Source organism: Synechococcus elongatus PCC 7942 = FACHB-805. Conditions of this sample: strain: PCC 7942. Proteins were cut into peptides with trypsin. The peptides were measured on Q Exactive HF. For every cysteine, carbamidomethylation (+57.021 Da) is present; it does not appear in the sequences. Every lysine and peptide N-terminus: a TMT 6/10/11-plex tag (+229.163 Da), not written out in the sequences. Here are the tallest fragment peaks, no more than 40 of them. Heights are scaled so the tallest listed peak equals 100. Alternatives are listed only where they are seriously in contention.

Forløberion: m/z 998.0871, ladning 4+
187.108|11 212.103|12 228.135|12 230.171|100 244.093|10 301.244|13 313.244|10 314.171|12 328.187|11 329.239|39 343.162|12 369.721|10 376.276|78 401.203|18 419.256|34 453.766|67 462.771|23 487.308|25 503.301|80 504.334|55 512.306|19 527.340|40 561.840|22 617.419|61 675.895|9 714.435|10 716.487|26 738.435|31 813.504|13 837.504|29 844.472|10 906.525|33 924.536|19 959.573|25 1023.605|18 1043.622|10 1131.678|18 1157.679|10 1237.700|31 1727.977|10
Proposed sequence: VPTPNVSVVDLVVQVEKPTITEQVNEVLQK, 0.90
PTMs: only the fixed ones
Formula: C171[13C]12H309N40[15N]3O54
Calculated monoisotopic mass: 3988.3069 Da
Mass error: +3.1 ppm
Bond coverage: 13 of 29
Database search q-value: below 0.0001
Observed mass: 3988.319 Da
Fragment assignments: y_1 (376.28) | y_2 (504.33) | y_3 (617.42) | y_4 (716.49) | y_6 (959.57) | y_13 (1727.98) | b_1 (329.24) | b_3 (527.34) | b_5 (738.44) | b_6 (837.50) | b_7 (924.54) | b_8 (1023.61) | b_10 (1237.70) | b_17++ (1131.68) | y_2-NH3 (487.31) | b_7-H2O (906.53) | a_1 (301.24) | internal VS (187.11) | internal PN (212.10) | internal VQ (228.14) | internal NE (244.09) | internal VVD (314.17) | internal VDL (328.19) | internal VNE (343.16) | internal SVVD (401.20) | internal QVEK (714.44) | whole tag (230.17)